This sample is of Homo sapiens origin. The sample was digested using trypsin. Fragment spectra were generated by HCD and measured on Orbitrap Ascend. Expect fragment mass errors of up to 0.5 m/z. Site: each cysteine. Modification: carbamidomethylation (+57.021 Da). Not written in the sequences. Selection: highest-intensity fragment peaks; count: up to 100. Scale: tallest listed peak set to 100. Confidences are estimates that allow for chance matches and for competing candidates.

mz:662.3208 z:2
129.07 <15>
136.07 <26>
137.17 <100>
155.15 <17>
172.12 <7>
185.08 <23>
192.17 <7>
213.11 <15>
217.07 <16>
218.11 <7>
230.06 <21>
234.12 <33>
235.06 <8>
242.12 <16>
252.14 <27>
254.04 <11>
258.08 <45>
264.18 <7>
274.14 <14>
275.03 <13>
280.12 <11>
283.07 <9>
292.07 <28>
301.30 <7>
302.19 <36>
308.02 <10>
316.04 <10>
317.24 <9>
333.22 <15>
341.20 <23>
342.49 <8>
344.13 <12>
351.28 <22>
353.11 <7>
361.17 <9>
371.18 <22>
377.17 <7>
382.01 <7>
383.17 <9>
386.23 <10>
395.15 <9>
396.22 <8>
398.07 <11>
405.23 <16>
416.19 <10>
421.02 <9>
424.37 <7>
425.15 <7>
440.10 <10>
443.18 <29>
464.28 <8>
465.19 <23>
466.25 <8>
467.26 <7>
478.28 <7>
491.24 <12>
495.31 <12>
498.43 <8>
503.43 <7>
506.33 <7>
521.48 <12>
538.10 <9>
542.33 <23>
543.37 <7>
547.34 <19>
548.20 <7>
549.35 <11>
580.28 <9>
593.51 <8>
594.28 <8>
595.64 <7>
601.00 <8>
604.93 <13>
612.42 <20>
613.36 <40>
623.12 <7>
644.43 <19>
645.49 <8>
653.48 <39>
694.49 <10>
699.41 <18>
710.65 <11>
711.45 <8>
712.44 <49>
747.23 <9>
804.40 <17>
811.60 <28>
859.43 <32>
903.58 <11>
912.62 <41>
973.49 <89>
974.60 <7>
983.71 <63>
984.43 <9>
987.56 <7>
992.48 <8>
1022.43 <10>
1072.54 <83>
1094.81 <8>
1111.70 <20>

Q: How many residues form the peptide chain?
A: Residues: 10.

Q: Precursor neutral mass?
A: By the relation M = (m/z − 1.00728) × 2, M is 1322.627 Da.

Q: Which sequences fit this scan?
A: DK(+8)VNCSFYFK(+8)
Match confidence: firm, 99%

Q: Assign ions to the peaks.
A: 136.07 is imm. Y, 137.17 is y1-H2O, 155.15 is y1, 234.12 is b2-H2O, 252.14 is b2, 302.19 is y2, 333.22 is b3-H2O, 351.28 is b3, 465.19 is y3 or b4, 478.28 is y7-H2O²⁺, 604.93 is y9²⁺, 612.42 is y4, 653.48 is p-H2O²⁺, 699.41 is y5, 712.44 is b6, 859.43 is y6, 973.49 is y7, 974.60 is y7 13C, 1022.43 is b8, 1072.54 is y8

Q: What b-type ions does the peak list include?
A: b2, b3, b6 and b8.

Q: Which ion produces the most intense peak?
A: The annotation at m/z 137.17 is y1-H2O, which stands for the last residue (K), charge 1+ after loss of water.

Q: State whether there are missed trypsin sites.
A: No.

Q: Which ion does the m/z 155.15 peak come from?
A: m/z 155.15 corresponds to y1, i.e. the last residue (K), charge 1+.